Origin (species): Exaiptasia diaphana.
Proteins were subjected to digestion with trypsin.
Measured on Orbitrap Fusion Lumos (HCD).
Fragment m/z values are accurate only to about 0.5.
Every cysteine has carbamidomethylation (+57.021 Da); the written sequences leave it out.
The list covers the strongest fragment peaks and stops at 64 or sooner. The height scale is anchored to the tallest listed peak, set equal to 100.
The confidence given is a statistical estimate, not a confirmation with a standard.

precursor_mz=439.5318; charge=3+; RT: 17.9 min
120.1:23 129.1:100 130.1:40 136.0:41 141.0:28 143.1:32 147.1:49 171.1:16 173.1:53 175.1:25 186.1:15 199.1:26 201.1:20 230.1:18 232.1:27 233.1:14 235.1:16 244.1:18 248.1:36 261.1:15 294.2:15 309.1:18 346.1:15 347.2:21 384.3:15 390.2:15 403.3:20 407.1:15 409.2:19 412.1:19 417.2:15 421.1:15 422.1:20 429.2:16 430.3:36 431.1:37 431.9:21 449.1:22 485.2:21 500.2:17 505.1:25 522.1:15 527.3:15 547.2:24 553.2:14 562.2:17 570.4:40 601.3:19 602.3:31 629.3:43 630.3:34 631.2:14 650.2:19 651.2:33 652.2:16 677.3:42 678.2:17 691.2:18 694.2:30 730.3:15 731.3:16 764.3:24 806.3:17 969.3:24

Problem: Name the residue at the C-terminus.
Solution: Arginine, R.

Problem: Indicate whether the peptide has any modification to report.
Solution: Yes, the peptide has oxidation on M3.

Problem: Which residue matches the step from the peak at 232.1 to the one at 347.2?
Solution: Gap of 115.1 observed, consistent with residue mass 115.0 for aspartate (D).

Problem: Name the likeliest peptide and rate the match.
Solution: LSM(+15.99)YDTDKDGR (confident)

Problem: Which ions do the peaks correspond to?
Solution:
136.0  imm. Y
173.1  a(2)
175.1  y(1)
201.1  b(2)
232.1  y(2)
346.1  y(6)++
347.2  y(3)
485.2  y(8)++
602.3  y(10)++
691.2  y(6)
806.3  y(7)
969.3  y(8)

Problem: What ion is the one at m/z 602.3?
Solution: mz=602.3; ion=y(10)++; description=the last 10 residues (SMYDTDKDGR), charge 2+

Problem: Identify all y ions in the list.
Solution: y1, y2, y3, y6, y7, y8 and y10.

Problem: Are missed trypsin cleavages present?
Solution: Missed after K8; count 1.

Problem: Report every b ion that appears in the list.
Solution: b2.